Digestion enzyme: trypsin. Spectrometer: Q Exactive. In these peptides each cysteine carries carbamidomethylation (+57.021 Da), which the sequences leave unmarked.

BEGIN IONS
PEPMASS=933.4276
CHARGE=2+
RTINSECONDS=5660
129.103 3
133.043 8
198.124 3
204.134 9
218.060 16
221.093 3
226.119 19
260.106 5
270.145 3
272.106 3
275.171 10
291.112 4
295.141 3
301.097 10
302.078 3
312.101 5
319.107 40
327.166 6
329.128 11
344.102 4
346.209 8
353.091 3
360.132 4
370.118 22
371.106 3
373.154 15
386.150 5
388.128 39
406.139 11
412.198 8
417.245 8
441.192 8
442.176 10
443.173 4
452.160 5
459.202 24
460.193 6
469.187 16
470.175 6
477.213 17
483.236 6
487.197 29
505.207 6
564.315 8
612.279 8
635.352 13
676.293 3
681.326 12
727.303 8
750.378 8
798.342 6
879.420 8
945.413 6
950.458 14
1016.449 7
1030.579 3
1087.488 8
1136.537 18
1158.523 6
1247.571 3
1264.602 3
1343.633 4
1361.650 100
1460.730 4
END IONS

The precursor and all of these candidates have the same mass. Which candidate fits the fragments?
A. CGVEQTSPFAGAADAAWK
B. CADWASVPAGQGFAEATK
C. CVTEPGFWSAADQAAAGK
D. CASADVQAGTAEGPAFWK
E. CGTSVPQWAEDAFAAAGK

CGTSVPQWAEDAFAAAGK, option E. Tally of matched b and y ions: 1 for A, 0 for B, 5 for C, 1 for D and 18 for E.

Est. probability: 99%
Matched peaks: 204.13 is y2; 275.17 is y3; 346.21 is y4; 417.25 is y5; 564.32 is y6; 635.35 is y7; 750.38 is y8; 879.42 is y9; 950.46 is y10; 1136.54 is y11; 1264.60 is y12; 1361.65 is y13; 681.33 is y13++; 1460.73 is y14; 218.06 is b2; 319.11 is b3; 406.14 is b4; 505.21 is b5; 129.10 is y1-H2O; 1247.57 is y12-NH3; 1343.63 is y13-H2O; 301.10 is b3-H2O; 388.13 is b4-H2O; 487.20 is b5-H2O; 133.04 is a1; 291.11 is a3; 477.21 is a5; 198.12 is internal-PQ-CO; 226.12 is internal-PQ; 412.20 is internal-PQW; 483.24 is internal-PQWA; 612.28 is internal-PQWAE; 727.30 is internal-PQWAED